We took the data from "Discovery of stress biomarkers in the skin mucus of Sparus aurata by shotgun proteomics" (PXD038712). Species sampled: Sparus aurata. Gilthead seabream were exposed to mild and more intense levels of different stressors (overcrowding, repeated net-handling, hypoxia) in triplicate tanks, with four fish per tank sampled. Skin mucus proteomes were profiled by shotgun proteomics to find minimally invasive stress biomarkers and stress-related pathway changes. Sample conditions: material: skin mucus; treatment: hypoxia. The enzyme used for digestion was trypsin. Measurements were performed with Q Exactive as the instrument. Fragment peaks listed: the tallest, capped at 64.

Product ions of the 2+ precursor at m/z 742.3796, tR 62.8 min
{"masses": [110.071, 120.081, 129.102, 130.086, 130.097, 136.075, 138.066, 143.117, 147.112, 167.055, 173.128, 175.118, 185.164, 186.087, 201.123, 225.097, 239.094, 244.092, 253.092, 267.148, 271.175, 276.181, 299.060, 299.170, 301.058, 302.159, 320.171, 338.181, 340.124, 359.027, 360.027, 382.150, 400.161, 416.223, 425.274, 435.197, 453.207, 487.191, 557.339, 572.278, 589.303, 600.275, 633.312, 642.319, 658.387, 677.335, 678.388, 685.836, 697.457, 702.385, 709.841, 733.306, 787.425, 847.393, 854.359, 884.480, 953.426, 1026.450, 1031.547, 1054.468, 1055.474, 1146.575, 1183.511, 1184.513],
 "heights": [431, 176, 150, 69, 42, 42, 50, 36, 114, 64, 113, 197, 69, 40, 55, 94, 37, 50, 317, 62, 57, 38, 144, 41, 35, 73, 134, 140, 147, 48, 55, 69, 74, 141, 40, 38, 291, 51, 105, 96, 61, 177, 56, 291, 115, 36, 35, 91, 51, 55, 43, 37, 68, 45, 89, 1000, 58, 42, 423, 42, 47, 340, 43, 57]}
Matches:
- LSHDFPETPVSVR [99%]
Chemical formula: C66H102N18O21
Monoisotopic mass: 1482.7467 Da
Share of listed intensity explained: 69%
Observed mass: 1482.745 Da
Stretches of unproven order: P9-V12
Fragment annotation:
175.118 y1
557.339 y5
658.387 y6
787.425 y7
884.480 y8
1031.547 y9
1146.575 y10
642.319 y11++
685.836 y12++
201.123 b2
338.181 b3
453.207 b4
600.275 b5
633.312 y11-H2O++
320.171 b3-H2O
435.197 b4-H2O
173.128 a2
572.278 a5
225.097 int SH
253.092 int HD
340.124 int SHD
400.161 int HDF
487.191 int SHDF
110.071 H immonium
120.081 F immonium